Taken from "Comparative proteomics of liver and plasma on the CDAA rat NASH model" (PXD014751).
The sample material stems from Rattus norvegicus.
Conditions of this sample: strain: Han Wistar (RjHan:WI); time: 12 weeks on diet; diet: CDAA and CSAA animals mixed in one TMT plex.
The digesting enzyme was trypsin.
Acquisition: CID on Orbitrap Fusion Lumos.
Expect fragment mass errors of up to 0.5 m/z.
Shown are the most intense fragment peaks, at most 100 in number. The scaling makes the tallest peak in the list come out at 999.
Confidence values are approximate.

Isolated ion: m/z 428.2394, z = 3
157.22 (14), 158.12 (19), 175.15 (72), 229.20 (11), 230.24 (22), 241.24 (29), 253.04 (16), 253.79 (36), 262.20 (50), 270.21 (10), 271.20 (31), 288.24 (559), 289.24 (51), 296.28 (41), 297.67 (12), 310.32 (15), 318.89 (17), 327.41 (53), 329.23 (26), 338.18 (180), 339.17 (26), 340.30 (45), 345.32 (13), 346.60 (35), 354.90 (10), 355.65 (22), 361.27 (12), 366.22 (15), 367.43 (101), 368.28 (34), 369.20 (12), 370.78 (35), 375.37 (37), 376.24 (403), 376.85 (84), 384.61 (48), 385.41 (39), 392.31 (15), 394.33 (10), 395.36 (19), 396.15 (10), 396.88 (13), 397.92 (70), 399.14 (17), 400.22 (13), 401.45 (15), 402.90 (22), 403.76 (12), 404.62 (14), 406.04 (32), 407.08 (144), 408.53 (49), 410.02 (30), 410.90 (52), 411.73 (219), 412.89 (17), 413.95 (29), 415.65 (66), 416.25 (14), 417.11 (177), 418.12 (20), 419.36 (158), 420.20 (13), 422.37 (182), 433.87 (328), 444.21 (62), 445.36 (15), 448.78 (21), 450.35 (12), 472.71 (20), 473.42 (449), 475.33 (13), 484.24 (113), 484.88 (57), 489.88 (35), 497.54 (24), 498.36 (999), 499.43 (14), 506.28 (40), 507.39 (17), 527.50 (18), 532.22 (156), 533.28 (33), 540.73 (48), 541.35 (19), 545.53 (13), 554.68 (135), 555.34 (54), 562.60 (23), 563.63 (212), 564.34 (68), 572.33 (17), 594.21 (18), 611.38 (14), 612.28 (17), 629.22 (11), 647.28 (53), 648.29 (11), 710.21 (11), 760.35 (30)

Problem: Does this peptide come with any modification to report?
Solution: Yes. Reportable: a TMT 6/10/11-plex tag on the N-terminus.

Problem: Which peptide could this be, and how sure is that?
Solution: [TMT6plex]-HRIDDEIR
ID confidence: 0.99

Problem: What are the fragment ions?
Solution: b6++ = 498.36, y2 = 288.24, b4++ = 376.24, b5++ = 433.87, prec-H2O+++ = 422.37, y3 = 417.11, y4 = 532.22, b7++ = 554.68, b4-H2O++ or b1 = 367.43, y1 = 175.15, y5 = 647.28, b2-NH3 = 506.28, y4 iso1 = 533.28, y2-NH3 = 271.20, y6 = 760.35, y3 iso1 = 418.12, b2-NH3 iso1 = 507.39, y5 iso1 = 648.29